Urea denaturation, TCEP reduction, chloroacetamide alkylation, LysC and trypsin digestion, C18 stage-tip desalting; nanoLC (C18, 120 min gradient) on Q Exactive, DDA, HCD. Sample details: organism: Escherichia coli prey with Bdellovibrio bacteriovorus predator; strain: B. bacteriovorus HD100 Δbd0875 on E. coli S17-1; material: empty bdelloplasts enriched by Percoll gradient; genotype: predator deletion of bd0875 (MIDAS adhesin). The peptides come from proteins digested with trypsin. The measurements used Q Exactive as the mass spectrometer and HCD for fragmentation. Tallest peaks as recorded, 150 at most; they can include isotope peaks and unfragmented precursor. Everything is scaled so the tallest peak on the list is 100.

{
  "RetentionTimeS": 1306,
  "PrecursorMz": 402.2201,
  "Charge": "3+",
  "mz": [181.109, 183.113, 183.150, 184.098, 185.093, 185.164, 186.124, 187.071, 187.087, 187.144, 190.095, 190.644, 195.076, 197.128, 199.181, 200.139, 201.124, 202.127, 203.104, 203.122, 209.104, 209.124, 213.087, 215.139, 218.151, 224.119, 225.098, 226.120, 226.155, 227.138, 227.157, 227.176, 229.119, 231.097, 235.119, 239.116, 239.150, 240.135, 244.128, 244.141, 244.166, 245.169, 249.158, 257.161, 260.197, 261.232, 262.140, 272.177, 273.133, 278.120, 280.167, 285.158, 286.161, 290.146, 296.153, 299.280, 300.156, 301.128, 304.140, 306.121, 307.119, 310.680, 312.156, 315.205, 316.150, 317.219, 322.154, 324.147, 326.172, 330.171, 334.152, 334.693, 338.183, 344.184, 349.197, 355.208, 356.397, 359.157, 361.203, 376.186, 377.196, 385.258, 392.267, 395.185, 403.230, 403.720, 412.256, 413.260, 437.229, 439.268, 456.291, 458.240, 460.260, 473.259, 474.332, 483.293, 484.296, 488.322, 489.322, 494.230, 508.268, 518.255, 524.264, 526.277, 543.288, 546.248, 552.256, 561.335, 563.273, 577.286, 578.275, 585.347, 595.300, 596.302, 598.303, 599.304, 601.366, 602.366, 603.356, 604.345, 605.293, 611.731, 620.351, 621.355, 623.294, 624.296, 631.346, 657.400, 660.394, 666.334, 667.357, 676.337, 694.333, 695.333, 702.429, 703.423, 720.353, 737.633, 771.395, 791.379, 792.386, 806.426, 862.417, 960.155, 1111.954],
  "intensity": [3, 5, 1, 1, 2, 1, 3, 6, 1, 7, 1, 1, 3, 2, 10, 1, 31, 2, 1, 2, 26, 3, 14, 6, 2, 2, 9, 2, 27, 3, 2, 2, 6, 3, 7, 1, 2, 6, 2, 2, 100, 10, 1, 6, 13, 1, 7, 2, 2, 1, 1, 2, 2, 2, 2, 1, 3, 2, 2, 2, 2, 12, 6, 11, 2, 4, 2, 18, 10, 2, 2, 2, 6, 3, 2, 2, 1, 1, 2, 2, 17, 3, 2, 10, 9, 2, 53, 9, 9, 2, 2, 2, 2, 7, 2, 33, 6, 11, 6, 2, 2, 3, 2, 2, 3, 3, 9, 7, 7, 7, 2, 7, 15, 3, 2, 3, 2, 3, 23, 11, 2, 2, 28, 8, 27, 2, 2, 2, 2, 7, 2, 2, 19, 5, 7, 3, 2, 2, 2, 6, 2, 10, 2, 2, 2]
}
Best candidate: VADLWHAPAPK
Probability: 99%
Next best: nothing close
Modified residues: none
Precursor mass error: -1.3 ppm
Matched intensity: 40%
Order taken from the database: V1-D3, P10-K11
Peak annotations:
226.155	y2-H2O
227.138	y2-NH3
227.157	y2-H2O iso1
240.135	int. APA
244.166	y2
245.169	y2 iso1
300.156	int. ADL
310.680	y6++
315.205	y3
377.196	int. HAPA
395.185	int. WHA
412.256	y4
413.260	y4 iso1
437.229	int. LWH
460.260	y8++
483.293	y5
484.296	y5 iso1
508.268	int. LWHA
552.256	int. DLWH
620.351	y6
621.355	y6 iso1
806.426	y7